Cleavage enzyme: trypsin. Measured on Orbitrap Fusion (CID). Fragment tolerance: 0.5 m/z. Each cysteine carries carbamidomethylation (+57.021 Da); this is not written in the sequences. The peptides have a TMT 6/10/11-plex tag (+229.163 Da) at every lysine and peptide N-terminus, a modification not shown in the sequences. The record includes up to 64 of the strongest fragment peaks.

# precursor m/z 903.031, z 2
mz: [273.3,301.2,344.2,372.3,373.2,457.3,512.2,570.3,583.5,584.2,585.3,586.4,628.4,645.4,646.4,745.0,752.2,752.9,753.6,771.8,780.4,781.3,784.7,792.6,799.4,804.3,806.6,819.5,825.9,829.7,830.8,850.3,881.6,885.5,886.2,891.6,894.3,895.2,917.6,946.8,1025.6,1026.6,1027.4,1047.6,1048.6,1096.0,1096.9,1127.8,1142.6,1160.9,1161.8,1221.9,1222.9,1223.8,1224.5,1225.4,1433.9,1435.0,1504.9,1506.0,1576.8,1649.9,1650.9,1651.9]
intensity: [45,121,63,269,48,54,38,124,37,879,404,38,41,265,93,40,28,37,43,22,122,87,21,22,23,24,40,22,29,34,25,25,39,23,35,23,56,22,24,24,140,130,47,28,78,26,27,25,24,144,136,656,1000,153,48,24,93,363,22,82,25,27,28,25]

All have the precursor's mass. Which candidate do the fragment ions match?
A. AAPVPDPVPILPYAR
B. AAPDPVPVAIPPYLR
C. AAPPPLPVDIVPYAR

B, which is AAPDPVPVAIPPYLR. In terms of matched b and y ions, the counts are 9 for A, 13 for B and 6 for C.

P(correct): 0.99
Interpreted peaks: 645.4 y5 | 829.7 y7 | 1025.6 y9 | 1221.9 y11 | 1433.9 y13 | 1504.9 y14 | 301.2 b1 | 372.3 b2 | 584.2 b4 | 780.4 b6 | 1047.6 b9 | 1160.9 b10 | 628.4 y5-NH3 | 1142.6 b10-H2O | 273.3 a1 | 344.2 a2 | 373.2 b2 M+1 | 585.3 b4 M+1 | 646.4 y5 M+1